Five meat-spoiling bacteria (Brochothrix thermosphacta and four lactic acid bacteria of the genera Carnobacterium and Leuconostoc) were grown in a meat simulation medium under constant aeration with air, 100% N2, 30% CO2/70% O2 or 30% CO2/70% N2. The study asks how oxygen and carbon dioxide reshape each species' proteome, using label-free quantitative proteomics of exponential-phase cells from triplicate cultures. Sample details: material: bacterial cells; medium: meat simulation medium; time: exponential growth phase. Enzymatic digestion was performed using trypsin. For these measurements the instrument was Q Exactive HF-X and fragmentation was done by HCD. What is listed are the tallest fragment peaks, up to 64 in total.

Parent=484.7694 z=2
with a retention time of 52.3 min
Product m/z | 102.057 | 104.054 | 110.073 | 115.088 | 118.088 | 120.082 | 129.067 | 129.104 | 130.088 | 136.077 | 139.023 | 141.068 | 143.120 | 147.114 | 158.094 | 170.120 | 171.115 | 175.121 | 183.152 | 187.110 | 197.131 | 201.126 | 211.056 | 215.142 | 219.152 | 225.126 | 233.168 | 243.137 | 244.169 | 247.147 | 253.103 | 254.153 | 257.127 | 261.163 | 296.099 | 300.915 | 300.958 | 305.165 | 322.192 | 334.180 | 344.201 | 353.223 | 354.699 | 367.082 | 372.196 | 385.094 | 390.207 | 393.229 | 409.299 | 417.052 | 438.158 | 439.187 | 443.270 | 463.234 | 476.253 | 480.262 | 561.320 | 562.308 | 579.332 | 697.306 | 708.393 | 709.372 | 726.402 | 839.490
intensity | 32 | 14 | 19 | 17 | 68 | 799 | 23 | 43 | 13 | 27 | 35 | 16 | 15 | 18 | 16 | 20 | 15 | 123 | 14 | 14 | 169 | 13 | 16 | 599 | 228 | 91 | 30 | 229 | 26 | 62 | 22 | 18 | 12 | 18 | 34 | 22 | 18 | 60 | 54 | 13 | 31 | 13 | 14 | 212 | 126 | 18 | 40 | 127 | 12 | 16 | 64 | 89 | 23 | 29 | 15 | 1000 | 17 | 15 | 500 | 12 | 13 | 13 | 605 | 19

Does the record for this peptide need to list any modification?
No, nothing to report.

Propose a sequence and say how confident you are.
- ELFVSAFR | confident, 99%

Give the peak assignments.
{"175.121": "y1+", "322.192": "y2+", "393.229": "y3+", "480.262": "y4+", "579.332": "y5+", "726.402": "y6+", "839.490": "y7+", "243.137": "b2+", "390.207": "b3+", "158.094": "y1-NH3+", "305.165": "y2-NH3+", "463.234": "y4-NH3+", "561.320": "y5-H2O+", "562.308": "y5-NH3+", "708.393": "y6-H2O+", "709.372": "y6-NH3+", "354.699": "y6-H2O++", "225.126": "b2-H2O+", "372.196": "b3-H2O+", "102.057": "a1+", "215.142": "a2+", "476.253": "parent-NH3++", "187.110": "int(VS)", "219.152": "int(FV-CO)", "233.168": "int(LF-CO)", "247.147": "int(FV)", "261.163": "int(LF)", "334.180": "int(FVS)", "120.082": "Imm-F"}

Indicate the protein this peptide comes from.
ABC transporter permease (KII88_04110, A0AB35FZ50, Leuconostoc gelidum), residues 5 to 12.